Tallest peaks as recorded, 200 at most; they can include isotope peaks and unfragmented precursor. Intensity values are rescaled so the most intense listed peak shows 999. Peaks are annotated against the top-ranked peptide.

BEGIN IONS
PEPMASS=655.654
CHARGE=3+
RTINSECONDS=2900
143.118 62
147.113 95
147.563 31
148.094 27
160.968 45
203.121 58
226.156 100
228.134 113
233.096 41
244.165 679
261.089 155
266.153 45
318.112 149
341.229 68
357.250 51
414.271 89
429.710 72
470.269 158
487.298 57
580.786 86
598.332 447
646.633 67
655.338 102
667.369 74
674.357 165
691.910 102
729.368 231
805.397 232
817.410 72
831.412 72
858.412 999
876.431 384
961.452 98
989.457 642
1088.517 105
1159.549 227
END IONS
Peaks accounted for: 147.11 is y1; 244.17 is y2; 357.25 is y3; 414.27 is y4; 674.36 is y6; 805.40 is y7; 876.43 is y8; 341.23 is b3; 470.27 is b4; 598.33 is b5; 729.37 is b6; 858.41 is b7; 429.71 is b7++; 989.46 is b8; 1088.52 is b9; 1159.55 is b10; 226.16 is y2-H2O; 961.45 is a8; 233.10 is int ME-CO; 261.09 is int ME; 318.11 is int MEG
Proposed peptide: RAIEQMEMVAMMEGIPK via the M+1 peak (99%)
Calculated mass: 1962.9399 Da
Matched intensity: 84%
Bonds covered: 13 of 16
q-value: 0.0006
Neutral mass: 1963.940 Da (M+1 peak)

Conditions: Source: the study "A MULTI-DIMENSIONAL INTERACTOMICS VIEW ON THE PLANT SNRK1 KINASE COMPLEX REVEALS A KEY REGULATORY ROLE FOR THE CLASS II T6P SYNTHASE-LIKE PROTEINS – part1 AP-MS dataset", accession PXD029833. In terms of species, the sample is from Arabidopsis thaliana. The digesting enzyme was trypsin.